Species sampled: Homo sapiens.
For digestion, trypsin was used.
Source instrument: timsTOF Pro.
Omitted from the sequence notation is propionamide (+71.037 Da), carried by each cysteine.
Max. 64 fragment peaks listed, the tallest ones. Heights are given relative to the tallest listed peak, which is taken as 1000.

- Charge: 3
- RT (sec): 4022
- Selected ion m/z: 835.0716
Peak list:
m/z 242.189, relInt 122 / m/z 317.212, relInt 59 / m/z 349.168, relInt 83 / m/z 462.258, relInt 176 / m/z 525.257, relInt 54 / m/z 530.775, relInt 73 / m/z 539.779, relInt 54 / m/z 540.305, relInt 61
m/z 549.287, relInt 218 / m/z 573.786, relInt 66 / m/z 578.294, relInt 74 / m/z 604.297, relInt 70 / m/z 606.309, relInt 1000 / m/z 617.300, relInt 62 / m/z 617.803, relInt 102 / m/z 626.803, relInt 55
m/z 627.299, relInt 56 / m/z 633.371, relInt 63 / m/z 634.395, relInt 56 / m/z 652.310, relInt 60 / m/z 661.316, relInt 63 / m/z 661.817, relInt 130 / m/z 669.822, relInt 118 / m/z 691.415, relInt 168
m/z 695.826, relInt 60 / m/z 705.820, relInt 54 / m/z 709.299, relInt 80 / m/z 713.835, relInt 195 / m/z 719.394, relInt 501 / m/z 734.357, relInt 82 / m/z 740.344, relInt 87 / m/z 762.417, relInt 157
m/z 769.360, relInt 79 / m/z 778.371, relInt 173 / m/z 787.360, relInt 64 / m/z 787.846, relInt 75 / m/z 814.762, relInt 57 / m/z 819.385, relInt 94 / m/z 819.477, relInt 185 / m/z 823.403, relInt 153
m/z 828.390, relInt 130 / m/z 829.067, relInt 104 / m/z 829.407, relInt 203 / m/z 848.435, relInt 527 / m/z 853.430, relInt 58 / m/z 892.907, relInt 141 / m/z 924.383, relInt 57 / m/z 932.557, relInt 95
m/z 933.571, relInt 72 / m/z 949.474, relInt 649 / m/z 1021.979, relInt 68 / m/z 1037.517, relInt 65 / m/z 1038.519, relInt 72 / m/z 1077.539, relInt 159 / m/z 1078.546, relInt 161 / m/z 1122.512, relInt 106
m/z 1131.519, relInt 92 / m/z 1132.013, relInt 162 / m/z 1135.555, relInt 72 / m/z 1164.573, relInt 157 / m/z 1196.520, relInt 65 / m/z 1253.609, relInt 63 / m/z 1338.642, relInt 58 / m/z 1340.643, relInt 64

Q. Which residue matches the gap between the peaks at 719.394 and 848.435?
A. Between the peaks lies a gap of 129.041, matching glutamate (E), for which the residue mass is 129.043.

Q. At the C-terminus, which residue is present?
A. Lysine [K].

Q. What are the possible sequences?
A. LKPFFEGMSQSSSQTEIGSLN[Deamidated]SK
How sure: probable, 95%
Lower-ranked matches: none found

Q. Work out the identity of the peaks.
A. b2 at 242.189, y3 at 349.168, y4 at 462.258, y5 at 549.287, y11-H2O 2+ at 573.786, y6 at 606.309, y12-H2O 2+ at 617.300, b11-H2O 2+ at 617.803, b11 2+ at 626.803, b11 2+ isotope at 627.299, b5 at 633.371, b12-H2O 2+ at 661.316, b12-NH3 2+ at 661.817, y13 2+ at 669.822, int. PFFEGM at 709.299, b13 2+ at 713.835, y7 at 719.394, b6 at 762.417, b14-NH3 2+ at 769.360, b15-H2O 2+ at 819.385, b15 2+ at 828.390, precursor-H2O 3+ at 829.067, precursor-NH3 3+ at 829.407, y8 at 848.435, b16 2+ at 892.907, y9 at 949.474, b9 at 1037.517, b9 isotope at 1038.519, y10 at 1077.539, y10 isotope at 1078.546, y21-H2O 2+ at 1122.512, y21 2+ at 1131.519, y21 2+ isotope at 1132.013, b21 2+ at 1135.555, y11 at 1164.573, y13 at 1338.642